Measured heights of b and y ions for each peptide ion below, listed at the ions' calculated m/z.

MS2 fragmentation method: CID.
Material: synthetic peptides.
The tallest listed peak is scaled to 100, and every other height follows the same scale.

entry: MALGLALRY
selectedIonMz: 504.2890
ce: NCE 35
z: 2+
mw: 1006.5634
MZ: [182.081,203.085,261.655,316.169,318.197,338.182,346.708,373.190,403.250,413.752,438.769,451.266,486.274,522.303,557.312,635.388,670.396,692.409,805.493,826.497,876.530]
intensity: [15,32,2,33,1,25,1,31,38,100,2,42,41,93,27,26,13,84,62,44,11]
label: ["y1","b2","y4(2+)","b3","y5(2+)","y2","y6(2+)","b4","y7(2+)","b8(2+)","y8(2+)","y3","b5","y4","b6","y5","b7","y6","y7","b8","y8"]

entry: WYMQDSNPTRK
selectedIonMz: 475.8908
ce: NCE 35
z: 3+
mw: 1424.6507
MZ: [147.113,251.161,308.182,350.150,351.698,404.262,409.212,473.241,481.190,501.314,538.761,609.249,615.357,620.293,640.280,702.389,724.276,811.308,817.416,925.351,945.475]
intensity: [1,10,6,19,51,2,10,1,1,14,100,2,1,61,18,2,6,1,1,1,1]
label: ["y1","y4(2+)","y5(2+)","b2","y6(2+)","y3","y7(2+)","y8(2+)","b3","y4","y9(2+)","b4","y5","y10(2+)","b10(2+)","y6","b5","b6","y7","b7","y8"]

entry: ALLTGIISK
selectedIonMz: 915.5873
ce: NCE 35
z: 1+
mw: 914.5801
MZ: [298.213,347.229,399.260,456.282,460.313,517.334,569.366,618.382,682.450,731.466,769.482,844.550]
intensity: [5,23,4,52,8,24,100,46,30,30,13,2]
label: ["b3","y3","b4","b5","y4","y5","b6","y6","b7","y7","b8","y8"]

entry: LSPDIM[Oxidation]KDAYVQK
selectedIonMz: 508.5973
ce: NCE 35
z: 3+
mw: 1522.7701
MZ: [147.113,201.123,269.155,275.171,362.187,374.240,401.212,413.203,426.235,458.726,494.244,499.752,526.287,537.303,556.294,575.776,608.340,613.808,625.310,662.334,673.323,689.340,705.850,723.367,801.417,851.462,916.444,987.482,998.498,1111.582,1150.545,1226.609]
intensity: [1,14,1,1,1,1,1,1,1,1,1,2,1,1,3,1,1,1,1,100,1,1,10,1,1,1,1,1,1,1,1,1]
label: ["y1","b2","y4(2+)","y2","y6(2+)","y3","b7(2+)","b4","y7(2+)","b8(2+)","b9(2+)","y8(2+)","b5","y4","y9(2+)","b10(2+)","y5","y10(2+)","b11(2+)","y11(2+)","b6","b12(2+)","y12(2+)","y6","b7","y7","b8","b9","y8","y9","b10","y10"]

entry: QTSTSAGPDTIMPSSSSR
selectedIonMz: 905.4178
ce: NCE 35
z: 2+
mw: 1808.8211
MZ: [262.151,317.146,349.183,418.193,436.215,483.240,505.225,523.247,576.262,589.280,617.790,620.300,633.284,653.309,696.825,730.337,747.349,751.340,790.865,841.388,845.364,864.424,946.411,965.472,1059.495,1080.499,1177.552,1190.536,1234.573,1287.589,1305.610,1374.621,1392.642,1461.653,1493.690,1548.685,1580.722,1635.717,1681.770]
intensity: [1,1,1,1,2,1,2,3,3,1,1,100,2,1,2,1,1,56,5,8,3,9,1,10,7,1,26,19,47,1,14,1,8,1,2,1,3,1,1]
label: ["y2","b3","y3","b4","y4","y9(2+)","b5","y5","b6","y11(2+)","y12(2+)","y6","b7","y13(2+)","y14(2+)","b8","y15(2+)","y7","y16(2+)","y17(2+)","b9","y8","b10","y9","b11","y10","y11","b12","y12","b13","y13","b14","y14","b15","y15","b16","y16","b17","y17"]

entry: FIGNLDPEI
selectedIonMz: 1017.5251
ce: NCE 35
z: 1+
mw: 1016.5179
MZ: [318.181,358.197,432.224,473.224,545.308,586.308,660.335,700.351,757.373,757.388,870.457,886.430]
intensity: [1,14,4,7,11,2,100,1,14,14,2,83]
label: ["b3","y3","b4","y4","b5","y5","b6","y6","y7","b7","y8","b8"]

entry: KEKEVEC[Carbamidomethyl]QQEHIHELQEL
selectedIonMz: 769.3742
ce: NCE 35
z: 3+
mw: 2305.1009
MZ: [258.145,261.145,372.200,386.240,389.203,441.240,452.216,502.287,509.769,515.282,516.245,580.274,614.351,631.330,638.320,644.796,702.349,713.325,743.393,782.365,838.396,846.886,881.473,896.420,902.918,903.424,959.460,960.941,1018.532,1023.489,1031.483,1088.010,1089.510,1147.574,1159.541,1275.633,1288.584,1403.691,1425.643,1538.727,1563.722,1692.765,1791.833]
intensity: [2,1,3,2,3,1,1,2,2,1,1,1,2,3,2,4,1,9,6,3,27,2,3,5,36,36,85,38,3,100,2,15,15,2,1,1,1,1,1,1,1,1,1]
label: ["b2","y2","b6(2+)","b3","y3","y7(2+)","b7(2+)","y4","y8(2+)","b4","b8(2+)","b9(2+)","b5","y5","y10(2+)","b10(2+)","y11(2+)","b11(2+)","b6","y12(2+)","b13(2+)","y13(2+)","y7","y14(2+)","b14(2+)","b7","b15(2+)","y15(2+)","y8","b16(2+)","b8","b17(2+)","y17(2+)","y9","b9","y10","b10","y11","b11","b12","y12","y13","y14"]

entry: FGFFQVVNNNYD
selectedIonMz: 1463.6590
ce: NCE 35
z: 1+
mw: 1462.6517
MZ: [499.234,525.194,627.293,639.237,726.361,738.305,825.429,837.374,939.472,965.432,1053.515,1112.501,1167.558,1259.569,1330.621]
intensity: [1,7,13,4,58,26,54,10,23,5,19,4,20,4,100]
label: ["b4","y4","b5","y5","b6","y6","b7","y7","b8","y8","b9","y9","b10","y10","b11"]